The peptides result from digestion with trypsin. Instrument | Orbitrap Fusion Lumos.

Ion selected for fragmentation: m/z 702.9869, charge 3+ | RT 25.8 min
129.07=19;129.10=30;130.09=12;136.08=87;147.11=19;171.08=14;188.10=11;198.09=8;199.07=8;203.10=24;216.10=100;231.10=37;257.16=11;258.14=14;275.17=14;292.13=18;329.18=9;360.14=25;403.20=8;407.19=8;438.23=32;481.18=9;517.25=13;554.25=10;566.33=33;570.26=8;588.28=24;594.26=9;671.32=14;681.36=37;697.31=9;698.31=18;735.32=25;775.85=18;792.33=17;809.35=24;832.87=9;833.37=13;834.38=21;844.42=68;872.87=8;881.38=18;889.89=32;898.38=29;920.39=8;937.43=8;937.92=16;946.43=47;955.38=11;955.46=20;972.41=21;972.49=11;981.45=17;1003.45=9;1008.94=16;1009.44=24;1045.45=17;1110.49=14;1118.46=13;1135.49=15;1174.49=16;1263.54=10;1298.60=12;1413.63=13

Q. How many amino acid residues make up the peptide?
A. Residue count: 16.

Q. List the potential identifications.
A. TNLNNHDYYQYDKYQK - confident, 99%

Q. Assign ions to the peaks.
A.
y(1)-H2O	129.10
y(1)-NH3	130.09
Imm-Y	136.08
y(1)	147.11
a(2)	188.10
b(2)-H2O	198.09
b(2)-NH3	199.07
b(2)	216.10
y(2)-H2O	257.16
y(2)-NH3	258.14
y(2)	275.17
int YQ	292.13
b(3)	329.18
int YDK	407.19
y(3)	438.23
int NNHD	481.18
y(4)	566.33
int YDKY	570.26
y(5)	681.36
p-NH3(3+)	697.31
y(10)-H2O(2+)	698.31
y(11)(2+)	775.85
b(7)-NH3	792.33
b(7)	809.35
y(12)(2+)	832.87
y(12)(2+) iso1	833.37
y(6)	844.42
y(13)-NH3(2+)	881.38
y(13)(2+)	889.89
y(14)-H2O(2+)	937.43
y(14)-NH3(2+)	937.92
y(14)(2+)	946.43
y(7)-NH3	955.46
b(8)	972.41
y(15)(2+)	1003.45
b(9)-NH3	1118.46
b(10)	1263.54
y(9)	1298.60
y(10)	1413.63
Another precursor seems to contribute: TEEFYM[Oxidation]ANNNR, 2+, precursor 702.79. Ions: b(2) 231.10, b(3) 360.14, y(3) 403.20, y(4) 517.25, y(5) 588.28, y(6) 735.32, y(7) 898.38, y(8) 1045.45, y(9) 1174.49